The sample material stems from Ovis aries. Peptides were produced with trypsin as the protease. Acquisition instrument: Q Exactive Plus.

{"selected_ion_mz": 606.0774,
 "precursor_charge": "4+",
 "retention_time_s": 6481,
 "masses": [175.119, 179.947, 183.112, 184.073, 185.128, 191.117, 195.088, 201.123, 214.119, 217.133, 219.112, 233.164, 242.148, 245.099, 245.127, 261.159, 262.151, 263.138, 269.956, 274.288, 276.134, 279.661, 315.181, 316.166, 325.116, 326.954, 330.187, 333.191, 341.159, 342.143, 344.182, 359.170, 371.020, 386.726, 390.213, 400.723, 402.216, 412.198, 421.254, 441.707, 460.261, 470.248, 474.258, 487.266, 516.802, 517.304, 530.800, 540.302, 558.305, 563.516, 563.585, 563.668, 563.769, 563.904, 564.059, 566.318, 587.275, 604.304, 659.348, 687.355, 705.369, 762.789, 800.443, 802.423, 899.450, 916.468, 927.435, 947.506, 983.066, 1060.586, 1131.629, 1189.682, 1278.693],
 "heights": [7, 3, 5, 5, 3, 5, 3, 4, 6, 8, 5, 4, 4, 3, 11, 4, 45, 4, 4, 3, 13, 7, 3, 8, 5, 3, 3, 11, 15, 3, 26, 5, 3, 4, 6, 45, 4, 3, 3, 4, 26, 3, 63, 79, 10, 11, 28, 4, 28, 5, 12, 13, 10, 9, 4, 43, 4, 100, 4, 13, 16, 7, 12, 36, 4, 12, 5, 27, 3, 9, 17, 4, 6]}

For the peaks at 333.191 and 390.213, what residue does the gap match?
The gap is 57.022, which matches glycine (G), residue mass 57.021.

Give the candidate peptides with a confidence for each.
1. HGLIHELFIAFQVNPFAPGWK, confident

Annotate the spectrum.
internal IA at 185.128; internal AF-CO at 191.117; b2 at 195.088; internal VN at 214.119; internal PF-CO at 217.133; internal AF at 219.112; internal LF-CO at 233.164; internal PF at 245.127; internal LF at 261.159; internal FQ at 276.134; b5 2+ at 279.661; y2-H2O at 315.181; y2-NH3 at 316.166; y2 at 333.191; internal PGW at 341.159; b6 2+ at 344.182; internal NPF at 359.170; y3 at 390.213; b7 2+ at 400.723; internal APGW at 412.198; b4 at 421.254; b8 2+ at 474.258; y4 at 487.266; b9 2+ at 530.800; b5-H2O at 540.302; b10 2+ at 566.318; b6 at 687.355; y6 at 705.369; b7 at 800.443; y7 at 802.423; y8 at 916.468; b8 at 947.506; b9 at 1060.586; b10 at 1131.629; b11 at 1278.693

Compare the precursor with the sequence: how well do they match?
m/z (calc) = 606.0771; error = +0.5 ppm.

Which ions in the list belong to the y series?
y2, y3, y4, y6, y7 and y8.